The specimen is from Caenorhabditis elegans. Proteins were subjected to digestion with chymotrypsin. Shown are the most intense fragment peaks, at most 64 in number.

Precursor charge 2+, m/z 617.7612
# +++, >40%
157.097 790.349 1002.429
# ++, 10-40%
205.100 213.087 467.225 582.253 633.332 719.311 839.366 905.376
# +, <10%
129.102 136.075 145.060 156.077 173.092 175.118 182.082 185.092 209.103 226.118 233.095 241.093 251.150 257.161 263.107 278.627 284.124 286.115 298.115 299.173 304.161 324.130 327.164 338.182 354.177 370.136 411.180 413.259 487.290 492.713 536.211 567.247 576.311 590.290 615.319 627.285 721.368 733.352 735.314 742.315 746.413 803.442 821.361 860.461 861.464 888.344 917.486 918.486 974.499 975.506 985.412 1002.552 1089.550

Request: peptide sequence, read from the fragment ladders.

Given a precursor m/z of 617.7612 and a charge of 2+, the neutral mass equals 1233.508 Da.

y series | from C-terminus | start H2O + H+ (19.018):
y1 182.082: +163.064 = Y
y2 338.182: +156.100 = R
y3 467.225: +129.043 = E
y4 582.253: +115.028 = D
y5 719.311: +137.058 = H
y6 790.349: +71.038 = A
y7 905.376: +115.027 = D
y8 1002.429: +97.053 = P
From the final y ion to the whole peptide (MH+): 232.09 = tentatively M + T, order unknown

Sequence with mass gaps: {232.09}PDAHDERY.

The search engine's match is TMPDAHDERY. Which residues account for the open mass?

- TM: calculated 232.088, observed 232.09
Peptide mass: 1233.508 Da (calculated).

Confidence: 0.99
Assigned peaks:
| m/z | ion |
|---|---|
| 136.075 | immonium Y |
| 182.082 | y1 |
| 185.092 | PD-CO internal |
| 205.100 | a2 |
| 209.103 | AH internal |
| 213.087 | PD internal |
| 233.095 | b2 |
| 284.124 | PDA internal |
| 324.130 | DAH internal |
| 338.182 | y2 |
| 467.225 | y3 |
| 492.713 | y8-H2O²⁺ |
| 536.211 | PDAHD internal |
| 582.253 | y4 |
| 719.311 | y5 |
| 790.349 | y6 |
| 888.344 | y7-NH3 |
| 905.376 | y7 |
| 1002.429 | y8 |